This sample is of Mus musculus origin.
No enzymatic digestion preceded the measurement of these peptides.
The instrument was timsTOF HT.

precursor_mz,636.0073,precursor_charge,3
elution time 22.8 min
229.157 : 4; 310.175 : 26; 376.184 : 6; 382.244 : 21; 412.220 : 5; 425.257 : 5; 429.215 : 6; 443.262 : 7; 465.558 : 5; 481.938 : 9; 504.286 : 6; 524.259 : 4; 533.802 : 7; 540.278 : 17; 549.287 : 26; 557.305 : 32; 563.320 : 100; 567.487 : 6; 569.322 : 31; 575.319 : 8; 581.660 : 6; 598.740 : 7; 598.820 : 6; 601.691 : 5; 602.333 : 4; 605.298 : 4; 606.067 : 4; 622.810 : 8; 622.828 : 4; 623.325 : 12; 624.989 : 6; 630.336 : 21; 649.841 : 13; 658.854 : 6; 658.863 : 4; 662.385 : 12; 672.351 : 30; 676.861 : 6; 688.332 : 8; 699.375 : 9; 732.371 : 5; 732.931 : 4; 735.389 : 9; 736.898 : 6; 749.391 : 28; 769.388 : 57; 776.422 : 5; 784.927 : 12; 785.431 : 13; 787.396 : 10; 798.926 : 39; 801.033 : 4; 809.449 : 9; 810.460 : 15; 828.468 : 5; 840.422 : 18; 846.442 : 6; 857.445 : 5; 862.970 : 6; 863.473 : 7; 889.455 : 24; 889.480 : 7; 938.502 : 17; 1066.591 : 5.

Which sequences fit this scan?
KSNLNPDAKEFVPGVKY (0.99)

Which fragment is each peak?
y2	310.175
b7-18^2	376.184
internal PGVK	382.244
internal PDAK	412.220
b4-18	425.257
b4	443.262
y9^2	533.802
b5-17	540.278
b10^2	549.287
b5	557.305
y5	563.320
y10^2	569.322
b11^2	622.810
precursor-17^3	630.336
y6	662.385
b12^2	672.351
internal PDAKEF	688.332
y13^2	732.371
b14^2	749.391
b7	769.388
b15^2	798.926
y7	809.449
b8	840.422
b16^2	862.970
b16^2 isotope	863.473
y16^2	889.455
y8	938.502
y9	1066.591